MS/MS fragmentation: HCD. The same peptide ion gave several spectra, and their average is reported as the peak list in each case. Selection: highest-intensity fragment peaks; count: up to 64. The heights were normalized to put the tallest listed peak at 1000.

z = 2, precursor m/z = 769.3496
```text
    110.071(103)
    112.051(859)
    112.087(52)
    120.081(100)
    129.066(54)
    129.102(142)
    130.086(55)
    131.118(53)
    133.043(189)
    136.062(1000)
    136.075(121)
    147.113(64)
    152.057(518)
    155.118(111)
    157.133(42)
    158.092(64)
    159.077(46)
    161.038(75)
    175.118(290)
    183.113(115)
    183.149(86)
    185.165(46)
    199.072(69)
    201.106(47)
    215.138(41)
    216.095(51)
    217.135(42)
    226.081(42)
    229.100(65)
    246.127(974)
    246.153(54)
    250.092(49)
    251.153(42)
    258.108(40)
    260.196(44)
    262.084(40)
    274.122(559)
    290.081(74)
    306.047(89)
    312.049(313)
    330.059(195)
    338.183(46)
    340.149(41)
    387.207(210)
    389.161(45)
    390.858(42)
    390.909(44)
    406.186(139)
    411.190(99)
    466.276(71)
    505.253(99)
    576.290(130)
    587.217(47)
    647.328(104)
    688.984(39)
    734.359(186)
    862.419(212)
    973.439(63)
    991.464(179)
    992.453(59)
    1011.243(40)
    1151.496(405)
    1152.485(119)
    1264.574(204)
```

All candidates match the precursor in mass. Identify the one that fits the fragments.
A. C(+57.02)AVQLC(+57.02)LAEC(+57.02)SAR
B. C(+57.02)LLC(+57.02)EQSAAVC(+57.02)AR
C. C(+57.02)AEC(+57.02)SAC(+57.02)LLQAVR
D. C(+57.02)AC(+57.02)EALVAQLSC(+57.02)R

It is B, C(+57.02)LLC(+57.02)EQSAAVC(+57.02)AR.

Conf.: very strong
Annotation: 112.087 = immonium R-NH3, 133.043 = a(1), 158.092 = y(1)-NH3, 159.077 = internal SA, 175.118 = y(1), 216.095 = internal QS, 246.127 = a(2), 246.153 = y(2), 258.108 = internal EQ, 262.084 = internal C(+57.02)E-CO, 274.122 = b(2), 290.081 = internal C(+57.02)E, 387.207 = b(3), 389.161 = y(3)-NH3, 406.186 = y(3), 505.253 = y(4), 576.290 = y(5), 647.328 = y(6), 734.359 = y(7), 862.419 = y(8), 991.464 = y(9), 992.453 = y(9) isotope, 1151.496 = y(10), 1152.485 = y(10) isotope, 1264.574 = y(11)